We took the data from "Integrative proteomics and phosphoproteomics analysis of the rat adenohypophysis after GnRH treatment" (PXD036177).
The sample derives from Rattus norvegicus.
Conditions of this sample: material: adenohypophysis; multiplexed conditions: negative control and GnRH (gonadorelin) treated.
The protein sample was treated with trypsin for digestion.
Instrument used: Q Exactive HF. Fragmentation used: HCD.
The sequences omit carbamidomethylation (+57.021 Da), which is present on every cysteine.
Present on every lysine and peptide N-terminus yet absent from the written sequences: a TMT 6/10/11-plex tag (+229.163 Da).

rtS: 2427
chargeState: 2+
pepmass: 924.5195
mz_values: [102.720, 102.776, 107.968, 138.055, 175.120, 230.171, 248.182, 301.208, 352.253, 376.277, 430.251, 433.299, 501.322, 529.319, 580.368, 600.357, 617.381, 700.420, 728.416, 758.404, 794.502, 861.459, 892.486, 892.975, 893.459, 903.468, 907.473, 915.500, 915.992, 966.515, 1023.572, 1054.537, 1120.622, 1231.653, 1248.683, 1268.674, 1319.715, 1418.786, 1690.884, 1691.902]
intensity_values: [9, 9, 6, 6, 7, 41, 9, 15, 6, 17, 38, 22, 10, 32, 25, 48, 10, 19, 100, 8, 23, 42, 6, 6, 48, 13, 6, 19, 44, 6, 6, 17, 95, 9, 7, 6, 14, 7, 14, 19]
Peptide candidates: {"AEVAQPGGDTIFGK": "99%"}
Mods: only the fixed ones; Chemical formula: C77[13C]8H136N18[15N]2O25; Share of listed intensity explained: 65%; Bonds covered: 10 of 13; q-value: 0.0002; From protein: Histidine triad nucleotide binding protein 1 like 2 (Hint1l2, A0A8I5ZQ74); Location: 8-21; Protein's organism: Rattus norvegicus
Interpreted peaks: 230.17 is tag ion, 301.21 is b1, 376.28 is y1, 430.25 is b2, 433.30 is y2, 501.32 is a3, 529.32 is b3, 580.37 is y3, 600.36 is b4, 700.42 is a5, 728.42 is b5, 794.50 is y5, 1023.57 is y8, 1054.54 is b9, 1120.62 is y9, 1231.65 is y10-NH3, 1248.68 is y10, 1268.67 is b11, 1319.72 is y11, 1418.79 is y12